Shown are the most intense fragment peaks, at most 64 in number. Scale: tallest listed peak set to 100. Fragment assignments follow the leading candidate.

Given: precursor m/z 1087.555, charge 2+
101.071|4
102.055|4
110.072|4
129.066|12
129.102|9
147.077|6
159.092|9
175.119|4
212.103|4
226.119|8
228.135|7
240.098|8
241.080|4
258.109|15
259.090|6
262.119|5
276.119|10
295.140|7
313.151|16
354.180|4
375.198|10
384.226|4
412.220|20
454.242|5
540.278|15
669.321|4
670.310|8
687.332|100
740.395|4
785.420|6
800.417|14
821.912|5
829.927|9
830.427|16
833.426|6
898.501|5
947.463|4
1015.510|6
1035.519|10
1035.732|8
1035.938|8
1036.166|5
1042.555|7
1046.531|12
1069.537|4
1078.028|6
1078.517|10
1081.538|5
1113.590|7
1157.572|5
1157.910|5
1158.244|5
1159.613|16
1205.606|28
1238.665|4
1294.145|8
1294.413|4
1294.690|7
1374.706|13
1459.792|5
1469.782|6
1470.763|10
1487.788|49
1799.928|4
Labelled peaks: 101.07 = imm. Q; 102.06 = imm. E; 129.07 = int AG; 228.14 = int QV; 258.11 = y2-H2O; 259.09 = y2-NH3; 262.12 = b2; 276.12 = y2; 295.14 = int PSQ-H2O; 313.15 = int PSQ; 375.20 = b3; 412.22 = int PSQV; 540.28 = int PSQVQ; 669.32 = y6-H2O; 670.31 = y6-NH3; 687.33 = y6; 800.42 = y7; 833.43 = b8; 947.46 = b9; 1015.51 = y9; 1046.53 = b10; 1159.61 = b11; 1374.71 = b13; 1459.79 = a14; 1469.78 = b14-H2O; 1470.76 = b14-NH3; 1487.79 = b14; 1799.93 = b17
Rank 1: NFLAGSKDNVISQIPSQVQE (confidence 99%)
Mods: none | Elemental formula: C94H152N26O33 | Calculated monoisotopic mass: 2173.1015 Da | Bonds covered: 10 of 19 | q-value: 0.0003 | Observed mass: 2173.095 Da | Specificity: one end was not made by the enzyme | Order not fixed by the main ion series: N1-F2, A4-D8, S12-Q13, P15-Q17, Q19-E20

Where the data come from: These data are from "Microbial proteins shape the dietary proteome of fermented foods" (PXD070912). Sample conditions: material: tempeh; extract: SDS lysate, S-Trap tryptic peptides. Proteins were subjected to digestion with trypsin. Instrument = Orbitrap Exploris 480; fragmentation = HCD.